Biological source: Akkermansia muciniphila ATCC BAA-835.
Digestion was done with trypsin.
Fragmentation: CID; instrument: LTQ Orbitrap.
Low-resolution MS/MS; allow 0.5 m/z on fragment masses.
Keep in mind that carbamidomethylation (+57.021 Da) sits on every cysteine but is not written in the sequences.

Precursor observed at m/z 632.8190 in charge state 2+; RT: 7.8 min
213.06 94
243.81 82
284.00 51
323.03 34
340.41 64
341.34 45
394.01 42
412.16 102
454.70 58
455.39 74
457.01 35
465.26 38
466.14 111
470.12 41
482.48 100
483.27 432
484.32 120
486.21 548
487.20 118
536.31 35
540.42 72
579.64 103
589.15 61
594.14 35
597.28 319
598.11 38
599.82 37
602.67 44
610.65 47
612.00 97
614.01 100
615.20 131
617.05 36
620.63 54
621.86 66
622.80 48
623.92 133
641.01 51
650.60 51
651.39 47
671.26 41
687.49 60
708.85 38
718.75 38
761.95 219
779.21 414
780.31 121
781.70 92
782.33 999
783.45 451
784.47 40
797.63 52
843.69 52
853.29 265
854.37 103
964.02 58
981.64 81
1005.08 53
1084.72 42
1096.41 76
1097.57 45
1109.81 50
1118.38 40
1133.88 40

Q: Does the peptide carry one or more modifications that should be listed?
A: None.

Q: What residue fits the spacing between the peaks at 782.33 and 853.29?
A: Delta = 70.96; match: alanine (A) (residue mass 71.04).

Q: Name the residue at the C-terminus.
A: Lysine, i.e. K.

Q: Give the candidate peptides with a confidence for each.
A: APDQAPAQPQNK (high, 99%)

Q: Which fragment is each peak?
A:
284.00 → b3
394.01 → b4-H2O
412.16 → b4
465.26 → b5-H2O
466.14 → b5-NH3
483.27 → b5
484.32 → b5 iso1
486.21 → y4
487.20 → y4 iso1
597.28 → y11^2
614.01 → y5
623.92 → precursor-H2O^2
779.21 → b8
780.31 → b8 iso1
782.33 → y7
783.45 → y7 iso1
853.29 → y8
854.37 → y8 iso1
981.64 → y9
1096.41 → y10
1097.57 → y10 iso1
1118.38 → b11

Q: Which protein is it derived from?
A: Tetratricopeptide repeat protein (Amuc_0543, B2UP11), residues 328 to 339.